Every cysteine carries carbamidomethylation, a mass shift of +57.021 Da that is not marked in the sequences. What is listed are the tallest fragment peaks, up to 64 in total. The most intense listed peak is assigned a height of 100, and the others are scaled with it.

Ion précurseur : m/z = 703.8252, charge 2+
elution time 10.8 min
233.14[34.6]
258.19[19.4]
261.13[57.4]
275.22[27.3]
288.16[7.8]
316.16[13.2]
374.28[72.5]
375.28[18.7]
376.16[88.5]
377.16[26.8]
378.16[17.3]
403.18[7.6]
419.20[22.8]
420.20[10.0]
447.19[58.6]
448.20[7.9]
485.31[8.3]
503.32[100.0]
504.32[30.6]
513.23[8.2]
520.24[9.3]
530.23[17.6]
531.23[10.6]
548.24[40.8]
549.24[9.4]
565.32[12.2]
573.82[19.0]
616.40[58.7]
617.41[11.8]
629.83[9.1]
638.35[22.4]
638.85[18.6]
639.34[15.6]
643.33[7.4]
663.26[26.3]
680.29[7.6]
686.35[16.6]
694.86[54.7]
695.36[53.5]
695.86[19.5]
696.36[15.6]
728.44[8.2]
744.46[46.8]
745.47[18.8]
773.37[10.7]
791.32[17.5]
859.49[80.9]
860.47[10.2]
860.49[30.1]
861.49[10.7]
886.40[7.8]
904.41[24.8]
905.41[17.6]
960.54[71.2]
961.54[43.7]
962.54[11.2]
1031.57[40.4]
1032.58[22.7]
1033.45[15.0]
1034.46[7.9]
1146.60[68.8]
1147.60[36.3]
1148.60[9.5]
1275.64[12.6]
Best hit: MEDATDQIEVQK (prob. 99%)
Calculated monoisotopic mass: 1405.6395 Da | Error: -2.6 ppm | Explained intensity: 81% | Cleavages seen: 10 of 11 | Order taken from the database: Q11-K12
Identified fragments: 233.14 is a2; 258.19 is y2-NH3; 261.13 is b2; 275.22 is y2; 374.28 is y3; 375.28 is y3+i; 376.16 is b3; 377.16 is b3+i; 419.20 is a4; 447.19 is b4; 448.20 is b4+i; 485.31 is y4-H2O; 503.32 is y4; 504.32 is y4+i; 520.24 is a5; 530.23 is b5-H2O; 548.24 is b5; 549.24 is b5+i; 573.82 is y10²⁺; 616.40 is y5; 617.41 is y5+i; 638.35 is y11²⁺; 663.26 is b6; 694.86 is precursor-H2O²⁺; 744.46 is y6; 745.47 is y6+i; 773.37 is b7-H2O; 791.32 is b7; 859.49 is y7; 860.47 is y7+i; 886.40 is b8-H2O; 904.41 is b8; 905.41 is b8+i; 960.54 is y8; 961.54 is y8+i; 1031.57 is y9; 1032.58 is y9+i; 1033.45 is b9; 1034.46 is b9+i; 1146.60 is y10; 1147.60 is y10+i; 1275.64 is y11

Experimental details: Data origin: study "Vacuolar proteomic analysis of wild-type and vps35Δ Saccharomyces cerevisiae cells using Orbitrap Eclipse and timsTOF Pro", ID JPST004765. The sample under study is from Saccharomyces cerevisiae. Protease for the digest: trypsin. Fragment tolerance: 0.5 m/z.